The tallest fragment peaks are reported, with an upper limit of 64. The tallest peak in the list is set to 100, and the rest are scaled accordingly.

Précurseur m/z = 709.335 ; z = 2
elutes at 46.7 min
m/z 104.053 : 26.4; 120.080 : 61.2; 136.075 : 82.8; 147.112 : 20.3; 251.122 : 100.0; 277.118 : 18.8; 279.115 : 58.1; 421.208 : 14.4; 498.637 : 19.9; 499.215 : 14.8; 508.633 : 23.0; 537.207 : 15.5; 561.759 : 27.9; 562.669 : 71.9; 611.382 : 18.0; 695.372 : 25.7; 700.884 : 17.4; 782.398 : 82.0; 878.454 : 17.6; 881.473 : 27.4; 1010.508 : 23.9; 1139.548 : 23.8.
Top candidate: MFEEVSGSIQYK
Certainty: secure
Close rivals: none
Theoretical neutral mass: 1416.6595 Da
Explained intensity: 77%
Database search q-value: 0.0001
From protein: Structural maintenance of chromosomes protein 1 (SMC1, P32908)
Species: Saccharomyces cerevisiae
Precursor neutral mass: 1416.655 Da
Order taken from the database: M1-F2, G7-Y11
Fragment matches: immonium M 104.053, immonium F 120.080, immonium Y 136.075, y1 147.112, a2 251.122, int(FE) 277.118, b2 279.115, y3-NH3 421.208, b4 537.207, y10-NH3^2+ 561.759, y6 695.372, y7 782.398, y8 881.473, y9 1010.508, y10 1139.548

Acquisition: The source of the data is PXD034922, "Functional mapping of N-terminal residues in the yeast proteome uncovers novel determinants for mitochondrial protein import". The sample was prepared from Saccharomyces cerevisiae. Recorded for this sample: strain: BY4741; material: cells; genotype: ARD1-protein A tagged; treatment: bait Ard1p (NatA); extract: IgG affinity purification of translating ribosomes (sel-TRAP). The protease used was trypsin. Fragmentation was carried out by HCD, with Q Exactive as the instrument.